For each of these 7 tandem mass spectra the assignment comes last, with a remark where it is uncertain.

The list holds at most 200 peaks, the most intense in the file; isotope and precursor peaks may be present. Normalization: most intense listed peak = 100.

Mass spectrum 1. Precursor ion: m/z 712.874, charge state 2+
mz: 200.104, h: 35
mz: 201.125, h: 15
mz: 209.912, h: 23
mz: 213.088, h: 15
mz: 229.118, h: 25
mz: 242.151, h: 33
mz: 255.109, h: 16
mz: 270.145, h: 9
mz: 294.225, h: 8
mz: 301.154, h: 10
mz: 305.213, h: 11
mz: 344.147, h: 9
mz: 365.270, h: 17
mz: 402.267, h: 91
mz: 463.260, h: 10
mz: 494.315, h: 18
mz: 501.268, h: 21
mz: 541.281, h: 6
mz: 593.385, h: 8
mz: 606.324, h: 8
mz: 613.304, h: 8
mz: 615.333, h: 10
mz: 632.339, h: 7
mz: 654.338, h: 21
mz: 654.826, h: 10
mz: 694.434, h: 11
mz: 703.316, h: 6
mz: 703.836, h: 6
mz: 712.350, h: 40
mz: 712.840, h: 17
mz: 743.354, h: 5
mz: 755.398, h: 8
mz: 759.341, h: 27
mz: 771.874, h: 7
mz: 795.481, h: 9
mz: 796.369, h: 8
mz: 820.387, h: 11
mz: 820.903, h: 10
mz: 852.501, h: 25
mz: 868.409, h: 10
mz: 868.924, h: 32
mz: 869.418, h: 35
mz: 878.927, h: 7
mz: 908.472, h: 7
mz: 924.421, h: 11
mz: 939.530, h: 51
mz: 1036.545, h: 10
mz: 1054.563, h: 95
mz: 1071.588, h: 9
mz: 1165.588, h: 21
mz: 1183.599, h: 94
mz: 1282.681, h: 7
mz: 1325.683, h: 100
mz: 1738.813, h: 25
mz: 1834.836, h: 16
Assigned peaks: 365.27 y3 +TIK[+4.0251], 494.32 y4 +E, 593.39 y5 +V, 694.43 y6 +T, 795.48 y7 +T, 852.50 y8 +G, 939.53 y9 +S, 1054.56 y10 +D, 1183.60 y11 +E, 1282.68 y12 +V, 242.15 b3 +AAV, 1036.55 y10-H2O, 1165.59 y11-H2O, 344.15 int(VED)
Top candidate: AAVEDSGTTVETIK[+4.0251]
Posterior probability: 99%
Close rivals: none found
Modified residues: a SILAC label on K14
Backbone bonds with an ion: 10 of 13
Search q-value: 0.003
Measured neutral mass: 1423.733 Da
Order taken from the database: T12-K14

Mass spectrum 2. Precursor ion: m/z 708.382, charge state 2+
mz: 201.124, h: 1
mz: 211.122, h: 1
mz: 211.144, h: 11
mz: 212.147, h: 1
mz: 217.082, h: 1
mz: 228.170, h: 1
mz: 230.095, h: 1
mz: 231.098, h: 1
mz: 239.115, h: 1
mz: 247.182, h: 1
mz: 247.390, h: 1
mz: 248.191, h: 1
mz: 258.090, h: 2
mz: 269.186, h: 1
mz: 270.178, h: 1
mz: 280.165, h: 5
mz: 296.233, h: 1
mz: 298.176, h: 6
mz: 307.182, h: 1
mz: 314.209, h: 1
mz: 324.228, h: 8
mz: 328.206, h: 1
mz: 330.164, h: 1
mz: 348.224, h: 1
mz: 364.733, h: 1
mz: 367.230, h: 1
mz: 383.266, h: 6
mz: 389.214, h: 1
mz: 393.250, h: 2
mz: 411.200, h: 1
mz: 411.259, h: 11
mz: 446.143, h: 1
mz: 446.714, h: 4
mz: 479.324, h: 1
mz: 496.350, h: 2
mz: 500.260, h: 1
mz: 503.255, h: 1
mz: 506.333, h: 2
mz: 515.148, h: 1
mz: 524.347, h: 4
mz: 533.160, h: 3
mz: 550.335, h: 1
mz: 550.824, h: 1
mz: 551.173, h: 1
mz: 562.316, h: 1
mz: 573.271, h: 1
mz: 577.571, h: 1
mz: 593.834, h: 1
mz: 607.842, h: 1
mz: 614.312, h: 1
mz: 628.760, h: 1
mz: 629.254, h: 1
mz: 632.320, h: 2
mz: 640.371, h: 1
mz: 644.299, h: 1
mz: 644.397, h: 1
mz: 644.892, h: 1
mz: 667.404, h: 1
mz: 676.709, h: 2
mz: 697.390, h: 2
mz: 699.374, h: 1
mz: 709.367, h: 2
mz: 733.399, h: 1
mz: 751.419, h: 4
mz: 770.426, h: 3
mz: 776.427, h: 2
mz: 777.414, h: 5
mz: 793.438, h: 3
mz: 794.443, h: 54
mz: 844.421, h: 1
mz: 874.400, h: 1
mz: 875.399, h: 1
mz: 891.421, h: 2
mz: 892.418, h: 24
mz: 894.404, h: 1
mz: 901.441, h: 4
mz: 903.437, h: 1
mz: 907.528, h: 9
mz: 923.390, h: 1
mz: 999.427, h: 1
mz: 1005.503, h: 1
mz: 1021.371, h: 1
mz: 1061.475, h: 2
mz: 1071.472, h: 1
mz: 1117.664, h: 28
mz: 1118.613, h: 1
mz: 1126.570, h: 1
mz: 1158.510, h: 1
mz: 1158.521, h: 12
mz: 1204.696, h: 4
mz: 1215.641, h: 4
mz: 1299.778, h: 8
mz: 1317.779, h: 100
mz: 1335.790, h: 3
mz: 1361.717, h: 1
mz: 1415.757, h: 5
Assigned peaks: 892.42 y9, 446.71 y9++, 1005.50 y10 +L, 503.26 y10++, 1215.64 y12 +PL, 201.12 b2 +LS, 298.18 b3 +P, 411.26 b4 +L, 524.35 b5 +L, 307.18 y3-H3PO4, 640.37 y7-H3PO4, 697.39 y8-H3PO4, 794.44 y9-H3PO4, 874.40 y9-H2O, 875.40 y9-NH3, 907.53 y10-H3PO4, 1117.66 y12-H3PO4, 1204.70 y13-H3PO4, 280.17 b3-H2O, 393.25 b4-H2O, 506.33 b5-H2O, 270.18 a3, 383.27 a4, 496.35 a5, 699.37 p-H2O++, 1415.76 p, 211.14 int(PL), 324.23 int(PLL), 212.15 int(PL) 13C
Top candidate: LSPLLPGGGGR[+6.0201]GS[+79.9663]R[+6.0201]
Posterior probability: 90%
Close rivals: none found
Modified residues: a heavy SILAC label on R11, phosphorylation on S13 and a heavy SILAC label on R14
Backbone bonds with an ion: 4 of 13
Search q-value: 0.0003
Measured neutral mass: 1414.749 Da
Order taken from the database: L1-S2, P6-R14

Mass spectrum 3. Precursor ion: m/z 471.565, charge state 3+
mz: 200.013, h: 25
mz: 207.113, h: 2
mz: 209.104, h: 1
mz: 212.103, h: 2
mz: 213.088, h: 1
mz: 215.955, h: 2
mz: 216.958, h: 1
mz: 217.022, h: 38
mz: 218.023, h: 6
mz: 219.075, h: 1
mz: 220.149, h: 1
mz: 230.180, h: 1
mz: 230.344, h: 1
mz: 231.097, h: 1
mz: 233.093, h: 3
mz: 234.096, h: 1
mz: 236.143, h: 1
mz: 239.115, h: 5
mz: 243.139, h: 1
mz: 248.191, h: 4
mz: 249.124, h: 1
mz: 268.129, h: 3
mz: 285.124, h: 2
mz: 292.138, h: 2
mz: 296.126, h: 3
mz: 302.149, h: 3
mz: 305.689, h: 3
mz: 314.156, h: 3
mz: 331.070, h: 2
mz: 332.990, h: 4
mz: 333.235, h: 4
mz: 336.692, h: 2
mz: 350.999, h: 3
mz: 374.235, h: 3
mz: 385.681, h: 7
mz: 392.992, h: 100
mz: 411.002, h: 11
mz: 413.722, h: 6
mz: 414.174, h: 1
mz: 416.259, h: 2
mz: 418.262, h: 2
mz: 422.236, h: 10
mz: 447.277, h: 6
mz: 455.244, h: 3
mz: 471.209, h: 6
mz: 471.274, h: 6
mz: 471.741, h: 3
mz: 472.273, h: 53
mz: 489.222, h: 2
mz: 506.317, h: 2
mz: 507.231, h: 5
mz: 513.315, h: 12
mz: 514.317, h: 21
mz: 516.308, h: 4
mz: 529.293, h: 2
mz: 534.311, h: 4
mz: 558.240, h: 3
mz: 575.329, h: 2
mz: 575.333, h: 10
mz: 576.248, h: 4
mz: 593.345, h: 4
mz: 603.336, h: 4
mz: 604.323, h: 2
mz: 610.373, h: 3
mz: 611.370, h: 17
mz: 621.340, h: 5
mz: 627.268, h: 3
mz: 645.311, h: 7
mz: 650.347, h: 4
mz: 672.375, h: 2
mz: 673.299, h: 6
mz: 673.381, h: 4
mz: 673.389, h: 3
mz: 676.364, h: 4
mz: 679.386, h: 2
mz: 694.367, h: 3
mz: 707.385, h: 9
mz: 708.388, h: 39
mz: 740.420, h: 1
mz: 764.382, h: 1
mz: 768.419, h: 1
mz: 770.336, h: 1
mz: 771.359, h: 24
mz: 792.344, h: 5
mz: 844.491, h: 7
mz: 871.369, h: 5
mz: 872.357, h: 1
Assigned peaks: 248.19 y2 +PK[+4.0251], 792.34 y6, 220.15 b2 +R[+6.0201]G, 333.24 b3 +L, 447.28 b4 +N, 534.31 b5 +S, 621.34 b6 +S, 230.18 y2-H2O, 418.26 y4-H3PO4, 627.27 y5-H2O, 694.37 y6-H3PO4, 603.34 b6-H2O, 506.32 a5, 593.35 a6
Top candidate: R[+6.0201]GLNSSFETS[+79.9663]PK[+4.0251]
Posterior probability: 65%
Close rivals: R[+6.0201]GLNSSFET[+79.9663]SPK[+4.0251] (confidence 20%)
Too few site-determining ions to place the modification firmly.
Measured neutral mass: 1411.673 Da

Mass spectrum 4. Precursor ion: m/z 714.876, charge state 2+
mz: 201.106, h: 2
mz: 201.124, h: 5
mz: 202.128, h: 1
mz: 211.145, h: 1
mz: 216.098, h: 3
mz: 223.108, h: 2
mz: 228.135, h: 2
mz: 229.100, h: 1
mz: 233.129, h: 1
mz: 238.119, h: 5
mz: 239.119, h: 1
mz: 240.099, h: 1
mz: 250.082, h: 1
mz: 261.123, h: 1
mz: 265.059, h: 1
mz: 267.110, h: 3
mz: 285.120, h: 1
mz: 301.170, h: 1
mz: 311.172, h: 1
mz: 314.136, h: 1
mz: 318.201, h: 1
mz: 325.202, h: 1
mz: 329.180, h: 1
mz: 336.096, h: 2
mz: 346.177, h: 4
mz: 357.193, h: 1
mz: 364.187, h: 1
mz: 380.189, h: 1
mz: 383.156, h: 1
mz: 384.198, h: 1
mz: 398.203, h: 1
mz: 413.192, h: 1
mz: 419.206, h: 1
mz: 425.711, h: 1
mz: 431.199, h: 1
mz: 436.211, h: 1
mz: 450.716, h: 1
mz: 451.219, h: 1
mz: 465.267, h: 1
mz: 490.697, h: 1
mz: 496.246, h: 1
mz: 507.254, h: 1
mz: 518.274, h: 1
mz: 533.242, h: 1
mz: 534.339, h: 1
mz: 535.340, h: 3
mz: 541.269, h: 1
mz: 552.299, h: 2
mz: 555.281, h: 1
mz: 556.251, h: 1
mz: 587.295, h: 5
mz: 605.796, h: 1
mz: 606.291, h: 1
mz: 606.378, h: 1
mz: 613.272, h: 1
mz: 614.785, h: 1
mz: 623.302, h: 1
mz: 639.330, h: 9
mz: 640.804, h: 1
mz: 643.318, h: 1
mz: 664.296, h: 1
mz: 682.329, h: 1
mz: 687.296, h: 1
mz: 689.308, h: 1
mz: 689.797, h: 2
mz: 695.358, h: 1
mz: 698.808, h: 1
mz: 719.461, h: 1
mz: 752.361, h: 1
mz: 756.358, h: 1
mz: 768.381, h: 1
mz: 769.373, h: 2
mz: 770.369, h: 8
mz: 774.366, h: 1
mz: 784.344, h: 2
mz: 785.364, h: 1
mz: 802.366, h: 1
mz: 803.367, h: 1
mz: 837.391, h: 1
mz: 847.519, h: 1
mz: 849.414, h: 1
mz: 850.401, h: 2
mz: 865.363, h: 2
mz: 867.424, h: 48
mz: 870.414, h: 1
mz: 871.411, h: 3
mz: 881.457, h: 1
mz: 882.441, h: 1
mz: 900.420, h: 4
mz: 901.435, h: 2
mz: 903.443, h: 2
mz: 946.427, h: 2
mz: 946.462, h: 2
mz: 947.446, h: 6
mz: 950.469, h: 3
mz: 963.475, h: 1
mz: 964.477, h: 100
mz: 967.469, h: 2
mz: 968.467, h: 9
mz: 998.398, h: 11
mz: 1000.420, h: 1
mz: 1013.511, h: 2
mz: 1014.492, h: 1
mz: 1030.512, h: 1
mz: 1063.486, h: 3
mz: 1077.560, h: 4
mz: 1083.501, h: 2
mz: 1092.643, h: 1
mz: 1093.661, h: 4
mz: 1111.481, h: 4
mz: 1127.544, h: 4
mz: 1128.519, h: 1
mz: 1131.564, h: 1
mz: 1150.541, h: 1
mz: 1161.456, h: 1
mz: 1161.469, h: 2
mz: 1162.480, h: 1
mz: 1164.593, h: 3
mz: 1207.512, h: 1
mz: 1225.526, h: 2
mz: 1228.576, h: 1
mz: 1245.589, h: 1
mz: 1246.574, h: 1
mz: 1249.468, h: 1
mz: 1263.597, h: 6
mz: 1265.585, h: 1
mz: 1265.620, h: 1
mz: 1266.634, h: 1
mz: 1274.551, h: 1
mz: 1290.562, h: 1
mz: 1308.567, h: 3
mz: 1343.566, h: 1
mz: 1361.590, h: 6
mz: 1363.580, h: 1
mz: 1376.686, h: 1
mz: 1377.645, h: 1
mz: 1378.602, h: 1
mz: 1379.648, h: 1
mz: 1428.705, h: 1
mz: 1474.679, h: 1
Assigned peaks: 325.20 y3 +SSK[+4.0251], 535.34 y5 +PL, 606.38 y6 +A, 719.46 y7 +L, 847.52 y8 +Q, 1093.66 y10 +FV, 265.06 b2 +S[+79.9663]P, 336.10 b3 +A, 238.12 b3-H3PO4, 239.12 b3-H3PO4 13C
Top candidate: S[+79.9663]PAFVQLAPLSSK[+4.0251]
Posterior probability: 60%
Close rivals: other (confidence 40%)
Measured neutral mass: 1427.737 Da

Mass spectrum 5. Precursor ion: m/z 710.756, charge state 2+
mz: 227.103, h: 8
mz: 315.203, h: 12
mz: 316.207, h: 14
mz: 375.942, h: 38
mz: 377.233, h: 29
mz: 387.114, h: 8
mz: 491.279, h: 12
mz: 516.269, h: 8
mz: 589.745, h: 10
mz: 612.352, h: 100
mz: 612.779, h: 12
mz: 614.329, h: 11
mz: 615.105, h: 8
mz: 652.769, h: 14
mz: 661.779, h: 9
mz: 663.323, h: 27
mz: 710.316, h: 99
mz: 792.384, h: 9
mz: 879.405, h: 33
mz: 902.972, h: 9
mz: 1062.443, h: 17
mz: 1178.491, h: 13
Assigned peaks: 377.23 y3 +PEK[+4.0251], 491.28 y4 +N, 663.32 y6 +GD, 792.38 y7 +E, 879.41 y8 +S, 1178.49 y11-H3PO4, 589.75 y11-H3PO4++, 661.78 p-H3PO4++
Top candidate: GSDS[+79.9663]DSEGDNPEK[+4.0251]
Posterior probability: 90%
Close rivals: GS[+79.9663]DSDSEGDNPEK[+4.0251] (confidence 5%)
Too few site-determining ions to place the modification firmly.
Modified residues: phosphorylation on S4 and a SILAC label on K13
Backbone bonds with an ion: 5 of 12
Measured neutral mass: 1419.497 Da
Order taken from the database: G1-D5, G8-D9, P11-K13

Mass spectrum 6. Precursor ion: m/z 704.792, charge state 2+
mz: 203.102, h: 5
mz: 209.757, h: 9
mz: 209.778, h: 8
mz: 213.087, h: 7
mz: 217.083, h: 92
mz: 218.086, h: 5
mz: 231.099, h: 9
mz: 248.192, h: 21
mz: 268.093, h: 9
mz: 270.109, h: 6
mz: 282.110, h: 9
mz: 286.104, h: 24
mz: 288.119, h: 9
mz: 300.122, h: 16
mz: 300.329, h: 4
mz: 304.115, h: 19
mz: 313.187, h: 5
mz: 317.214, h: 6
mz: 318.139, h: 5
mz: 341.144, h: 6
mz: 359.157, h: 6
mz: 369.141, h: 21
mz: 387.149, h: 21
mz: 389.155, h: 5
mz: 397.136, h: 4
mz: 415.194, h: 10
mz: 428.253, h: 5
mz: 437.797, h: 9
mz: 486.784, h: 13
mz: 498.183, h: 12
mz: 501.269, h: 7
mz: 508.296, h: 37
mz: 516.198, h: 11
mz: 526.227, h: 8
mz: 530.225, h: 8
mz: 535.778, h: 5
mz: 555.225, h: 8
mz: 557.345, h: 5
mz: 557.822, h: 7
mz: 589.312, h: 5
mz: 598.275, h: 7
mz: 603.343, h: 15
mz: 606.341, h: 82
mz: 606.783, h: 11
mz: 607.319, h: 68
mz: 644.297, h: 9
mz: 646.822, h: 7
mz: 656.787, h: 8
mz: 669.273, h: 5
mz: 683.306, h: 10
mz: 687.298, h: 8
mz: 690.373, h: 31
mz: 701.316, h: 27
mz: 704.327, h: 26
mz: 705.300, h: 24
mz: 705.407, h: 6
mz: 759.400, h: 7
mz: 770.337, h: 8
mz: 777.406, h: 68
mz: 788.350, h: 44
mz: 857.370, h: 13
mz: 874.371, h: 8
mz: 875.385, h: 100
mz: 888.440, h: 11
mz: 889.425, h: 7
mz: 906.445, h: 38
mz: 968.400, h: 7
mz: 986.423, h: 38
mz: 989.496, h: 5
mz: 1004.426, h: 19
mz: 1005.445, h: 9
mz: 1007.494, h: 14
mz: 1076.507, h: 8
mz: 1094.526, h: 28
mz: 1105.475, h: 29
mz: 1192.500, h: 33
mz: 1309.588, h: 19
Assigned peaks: 248.19 y2 +PK[+4.0251], 415.19 y3 +S[+79.9663], 644.30 y5 +TQ, 701.32 y6 +G, 788.35 y7 +S, 875.39 y8 +S, 1004.43 y9 +E, 1105.48 y10 +T, 1192.50 y11 +S, 217.08 b2 +TD, 304.12 b3 +S, 317.21 y3-H3PO4, 526.23 y4-NH3, 603.34 y6-H3PO4, 683.31 y6-H2O, 690.37 y7-H3PO4, 770.34 y7-H2O, 777.41 y8-H3PO4, 857.37 y8-H2O, 906.45 y9-H3PO4, 986.42 y9-H2O, 1007.49 y10-H3PO4, 1094.53 y11-H3PO4, 286.10 b3-H2O, 387.15 b4-H2O, 516.20 b5-H2O, 203.10 int(TE-CO), 213.09 int(TE-H2O), 231.10 int(TE), 218.09 b2 13C, 1005.45 y9 13C
Top candidate: TDSTESSGTQS[+79.9663]PK[+4.0251]
Posterior probability: 99%
Close rivals: none found
Modified residues: phosphorylation on S11 and a SILAC label on K13
Backbone bonds with an ion: 9 of 12
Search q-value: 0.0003
Measured neutral mass: 1407.569 Da
Order taken from the database: T1-D2, T9-Q10, P12-K13

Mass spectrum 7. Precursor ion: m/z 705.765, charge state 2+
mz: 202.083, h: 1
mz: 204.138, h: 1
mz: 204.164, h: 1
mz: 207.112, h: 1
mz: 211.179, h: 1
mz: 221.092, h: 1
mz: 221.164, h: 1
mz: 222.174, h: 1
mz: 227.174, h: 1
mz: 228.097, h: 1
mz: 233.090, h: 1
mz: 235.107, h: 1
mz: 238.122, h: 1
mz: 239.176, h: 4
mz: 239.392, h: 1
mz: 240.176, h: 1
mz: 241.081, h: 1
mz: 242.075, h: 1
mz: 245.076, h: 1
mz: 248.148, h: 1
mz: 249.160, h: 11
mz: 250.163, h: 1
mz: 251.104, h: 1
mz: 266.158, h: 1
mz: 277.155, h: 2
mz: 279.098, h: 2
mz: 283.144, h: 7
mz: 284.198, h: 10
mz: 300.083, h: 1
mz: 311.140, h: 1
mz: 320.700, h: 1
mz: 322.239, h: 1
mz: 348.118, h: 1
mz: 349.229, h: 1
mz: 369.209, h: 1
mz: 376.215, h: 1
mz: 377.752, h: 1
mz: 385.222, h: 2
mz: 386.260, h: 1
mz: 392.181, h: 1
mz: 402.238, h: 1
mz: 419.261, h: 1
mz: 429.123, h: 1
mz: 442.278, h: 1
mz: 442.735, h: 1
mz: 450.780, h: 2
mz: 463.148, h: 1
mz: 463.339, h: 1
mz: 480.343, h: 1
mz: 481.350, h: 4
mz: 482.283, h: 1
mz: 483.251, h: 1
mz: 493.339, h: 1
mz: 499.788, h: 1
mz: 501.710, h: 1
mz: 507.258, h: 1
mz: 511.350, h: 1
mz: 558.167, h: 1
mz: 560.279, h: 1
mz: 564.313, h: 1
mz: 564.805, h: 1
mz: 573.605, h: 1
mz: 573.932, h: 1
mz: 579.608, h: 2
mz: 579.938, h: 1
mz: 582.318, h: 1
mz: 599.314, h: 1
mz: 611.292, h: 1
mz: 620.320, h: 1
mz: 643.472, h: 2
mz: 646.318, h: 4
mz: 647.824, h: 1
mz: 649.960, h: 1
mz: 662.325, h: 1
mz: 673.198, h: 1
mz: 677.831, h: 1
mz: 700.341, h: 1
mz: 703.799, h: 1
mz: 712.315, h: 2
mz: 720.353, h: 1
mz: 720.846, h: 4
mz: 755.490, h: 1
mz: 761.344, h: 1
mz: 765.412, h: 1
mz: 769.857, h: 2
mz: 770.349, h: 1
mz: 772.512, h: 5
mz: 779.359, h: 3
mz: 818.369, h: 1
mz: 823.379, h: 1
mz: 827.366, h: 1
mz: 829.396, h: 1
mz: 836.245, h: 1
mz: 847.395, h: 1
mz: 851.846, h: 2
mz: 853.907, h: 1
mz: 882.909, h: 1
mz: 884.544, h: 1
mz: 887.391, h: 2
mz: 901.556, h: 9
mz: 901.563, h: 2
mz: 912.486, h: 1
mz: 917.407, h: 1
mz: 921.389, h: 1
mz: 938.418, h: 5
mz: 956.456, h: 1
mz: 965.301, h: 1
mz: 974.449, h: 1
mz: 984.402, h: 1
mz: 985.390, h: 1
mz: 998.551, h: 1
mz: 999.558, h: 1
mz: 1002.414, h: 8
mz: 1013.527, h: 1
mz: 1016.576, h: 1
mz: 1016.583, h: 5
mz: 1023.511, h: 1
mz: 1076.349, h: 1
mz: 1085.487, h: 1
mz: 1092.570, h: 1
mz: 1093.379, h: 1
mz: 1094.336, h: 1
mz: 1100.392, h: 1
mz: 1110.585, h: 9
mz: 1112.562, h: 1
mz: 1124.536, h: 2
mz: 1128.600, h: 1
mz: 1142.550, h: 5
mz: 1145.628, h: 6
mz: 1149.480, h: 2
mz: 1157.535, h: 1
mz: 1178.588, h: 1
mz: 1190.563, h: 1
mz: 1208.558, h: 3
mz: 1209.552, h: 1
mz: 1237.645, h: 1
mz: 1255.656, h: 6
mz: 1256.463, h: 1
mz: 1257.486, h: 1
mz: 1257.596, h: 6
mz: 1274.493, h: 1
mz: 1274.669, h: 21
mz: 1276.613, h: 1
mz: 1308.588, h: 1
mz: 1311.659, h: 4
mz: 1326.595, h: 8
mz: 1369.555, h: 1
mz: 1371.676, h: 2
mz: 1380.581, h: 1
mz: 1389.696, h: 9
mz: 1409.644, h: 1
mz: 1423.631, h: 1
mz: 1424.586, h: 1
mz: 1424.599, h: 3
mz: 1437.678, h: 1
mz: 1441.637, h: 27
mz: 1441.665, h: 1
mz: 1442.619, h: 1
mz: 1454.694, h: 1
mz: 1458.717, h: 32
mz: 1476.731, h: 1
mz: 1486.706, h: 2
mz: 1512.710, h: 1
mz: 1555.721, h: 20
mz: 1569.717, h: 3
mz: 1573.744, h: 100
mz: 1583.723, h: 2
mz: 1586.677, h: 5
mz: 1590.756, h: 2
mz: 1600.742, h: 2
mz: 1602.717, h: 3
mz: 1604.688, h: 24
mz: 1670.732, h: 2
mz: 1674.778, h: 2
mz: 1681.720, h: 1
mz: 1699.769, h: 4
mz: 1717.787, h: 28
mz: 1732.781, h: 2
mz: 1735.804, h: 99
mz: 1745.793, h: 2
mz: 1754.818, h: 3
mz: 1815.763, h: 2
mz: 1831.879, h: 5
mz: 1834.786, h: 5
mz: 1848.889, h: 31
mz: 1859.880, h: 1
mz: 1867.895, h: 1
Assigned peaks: 222.17 y2 +AK[+4.0251], 369.21 y3 +M[+15.9949], 483.25 y4 +N, 646.32 y5 +Y, 761.34 y6 +D, 818.37 y7 +G, 985.39 y8 +S[+79.9663], 1100.39 y9 +D, 311.14 b2 +YF, 204.16 y2-H2O, 419.26 y4-CH4SO, 582.32 y5-CH4SO, 887.39 y8-H3PO4, 1002.41 y9-H3PO4, 501.71 y9-H3PO4++, 1149.48 y10-H3PO4, 283.14 a2
Top candidate: YFDS[+79.9663]GDYNM[+15.9949]AK[+4.0251]
Posterior probability: 90%
Close rivals: none found
Modified residues: phosphorylation on S4, oxidation on M9 and a SILAC label on K11
Backbone bonds with an ion: 8 of 10
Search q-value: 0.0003
Measured neutral mass: 1409.515 Da
Order taken from the database: Y1-F2, A10-K11

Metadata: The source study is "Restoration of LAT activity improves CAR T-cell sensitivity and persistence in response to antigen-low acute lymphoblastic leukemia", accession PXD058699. The sample under study is from Homo sapiens. enzyme=trypsin. Source instrument: Q Exactive HF-X. The peak lists were processed by MaxQuant, which moves fragments of known charge to their 1+ m/z.